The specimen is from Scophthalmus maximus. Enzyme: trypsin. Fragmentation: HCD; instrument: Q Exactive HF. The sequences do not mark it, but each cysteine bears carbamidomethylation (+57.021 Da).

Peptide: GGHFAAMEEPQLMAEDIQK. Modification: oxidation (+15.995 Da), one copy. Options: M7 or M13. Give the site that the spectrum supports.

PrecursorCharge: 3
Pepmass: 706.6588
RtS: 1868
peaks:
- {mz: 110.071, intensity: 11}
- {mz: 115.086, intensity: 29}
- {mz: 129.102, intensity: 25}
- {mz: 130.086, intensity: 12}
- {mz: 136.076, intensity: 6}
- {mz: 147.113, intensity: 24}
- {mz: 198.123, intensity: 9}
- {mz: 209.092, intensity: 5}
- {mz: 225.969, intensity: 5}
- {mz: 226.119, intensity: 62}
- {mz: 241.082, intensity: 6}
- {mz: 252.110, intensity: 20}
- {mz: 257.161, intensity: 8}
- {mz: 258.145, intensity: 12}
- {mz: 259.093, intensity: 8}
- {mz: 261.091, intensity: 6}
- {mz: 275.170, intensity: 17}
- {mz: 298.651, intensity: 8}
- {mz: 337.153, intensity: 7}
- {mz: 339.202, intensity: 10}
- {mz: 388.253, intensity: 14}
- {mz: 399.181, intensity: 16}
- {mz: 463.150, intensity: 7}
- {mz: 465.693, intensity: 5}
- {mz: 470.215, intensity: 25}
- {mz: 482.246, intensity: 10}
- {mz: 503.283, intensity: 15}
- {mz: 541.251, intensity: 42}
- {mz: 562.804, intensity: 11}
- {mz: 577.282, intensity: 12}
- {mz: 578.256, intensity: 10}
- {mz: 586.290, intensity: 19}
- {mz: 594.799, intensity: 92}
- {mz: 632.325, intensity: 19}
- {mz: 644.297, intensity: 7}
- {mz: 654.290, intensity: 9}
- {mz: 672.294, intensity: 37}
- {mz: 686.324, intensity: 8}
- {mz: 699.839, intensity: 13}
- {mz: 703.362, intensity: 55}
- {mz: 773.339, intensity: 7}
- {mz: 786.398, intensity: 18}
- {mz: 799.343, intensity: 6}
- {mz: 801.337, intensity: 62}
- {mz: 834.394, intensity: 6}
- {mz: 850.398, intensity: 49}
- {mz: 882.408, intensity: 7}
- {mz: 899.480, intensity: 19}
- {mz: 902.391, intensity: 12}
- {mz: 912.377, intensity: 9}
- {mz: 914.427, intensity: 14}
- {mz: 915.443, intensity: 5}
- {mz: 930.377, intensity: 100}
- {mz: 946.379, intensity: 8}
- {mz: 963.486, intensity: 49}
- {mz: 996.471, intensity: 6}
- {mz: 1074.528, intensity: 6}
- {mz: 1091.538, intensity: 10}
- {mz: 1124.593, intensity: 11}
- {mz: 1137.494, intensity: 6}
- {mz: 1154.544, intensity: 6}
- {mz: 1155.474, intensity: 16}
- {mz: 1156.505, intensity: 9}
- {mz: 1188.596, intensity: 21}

The site turns out to be M13: GGHFAAMEEPQLM[Oxidation]AEDIQK. The assignment to M13 agrees with y10²⁺ at 594.799, b8 at 801.337 and b9 at 930.377, while the assignment to M7 does not.

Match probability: 99%
Peak identities: 147.113 (y1) | 275.170 (y2) | 388.253 (y3) | 503.283 (y4) | 632.325 (y5) | 703.362 (y6) | 850.398 (y7) | 963.486 (y8) | 482.246 (y8²⁺) | 1091.538 (y9) | 1188.596 (y10) | 594.799 (y10²⁺) | 252.110 (b3) | 399.181 (b4) | 470.215 (b5) | 541.251 (b6) | 672.294 (b7) | 801.337 (b8) | 930.377 (b9) | 465.693 (b9²⁺) | 129.102 (y1-H2O) | 130.086 (y1-NH3) | 257.161 (y2-H2O) | 258.145 (y2-NH3) | 786.398 (y7-CH4SO) | 899.480 (y8-CH4SO) | 1124.593 (y10-CH4SO) | 562.804 (y10-CH4SO²⁺) | 586.290 (y10-NH3²⁺) | 654.290 (b7-H2O) | 912.377 (b9-H2O) | 799.343 (b15-H2O²⁺) | 644.297 (a7) | 773.339 (a8) | 198.123 (internal-PQ-CO) | 226.119 (internal-PQ) | 241.082 (internal-EE-H2O) | 259.093 (internal-EE) | 261.091 (internal-ME) | 339.202 (internal-PQL) | 463.150 (internal-M[Oxidation]AED) | 110.071 (immonium H)